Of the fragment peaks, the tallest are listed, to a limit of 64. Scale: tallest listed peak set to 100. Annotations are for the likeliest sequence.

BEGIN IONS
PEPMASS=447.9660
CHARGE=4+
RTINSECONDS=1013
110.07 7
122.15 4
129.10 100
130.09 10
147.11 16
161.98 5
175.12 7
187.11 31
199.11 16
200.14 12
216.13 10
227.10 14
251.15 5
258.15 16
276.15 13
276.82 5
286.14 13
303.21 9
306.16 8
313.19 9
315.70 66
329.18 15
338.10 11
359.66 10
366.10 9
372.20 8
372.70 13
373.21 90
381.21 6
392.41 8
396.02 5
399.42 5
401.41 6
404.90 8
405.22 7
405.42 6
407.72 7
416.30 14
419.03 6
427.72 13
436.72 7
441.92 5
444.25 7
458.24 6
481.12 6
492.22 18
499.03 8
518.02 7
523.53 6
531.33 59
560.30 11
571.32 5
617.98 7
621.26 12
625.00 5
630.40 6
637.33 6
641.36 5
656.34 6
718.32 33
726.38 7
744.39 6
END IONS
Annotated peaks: {"y(1) +R": 175.12, "y(2) +M": 306.16, "y(4) +GE": 492.22, "y(5) +E": 621.26, "y(6) +P": 718.32, "y(6)^2": 359.66, "b(2) +IH": 251.15, "b(5) +HAT": 560.30, "b(6)^2 +P": 329.18, "b(7) +S": 744.39, "b(7)^2": 372.70, "b(8)^2 +Q": 436.72, "b(7)-H2O": 726.38, "b(8)-H2O^2": 427.72, "internal-TPS": 286.14, "imm. H": 110.07}
Best match: IHHATPSQAQPEGEMR (secure, 99%)
PTMs: none; Elemental formula: C74H117N25O25S; Mass error: -1.4 ppm; Intensity explained: 22%; Backbone bonds with an ion: 10 of 15; Taxon: Mus musculus

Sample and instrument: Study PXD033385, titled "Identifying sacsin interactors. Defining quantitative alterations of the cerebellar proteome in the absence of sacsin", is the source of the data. Species in the dataset: Homo sapiens and Mus musculus. Conditions of this sample: strain: C57BL/6; material: cerebellum; genotype: wild type; extract: whole tissue lysate (8 M urea); method: Orbitrap Exploris 480. Proteins were proteolysed with trypsin. Precursor fragmentation: HCD.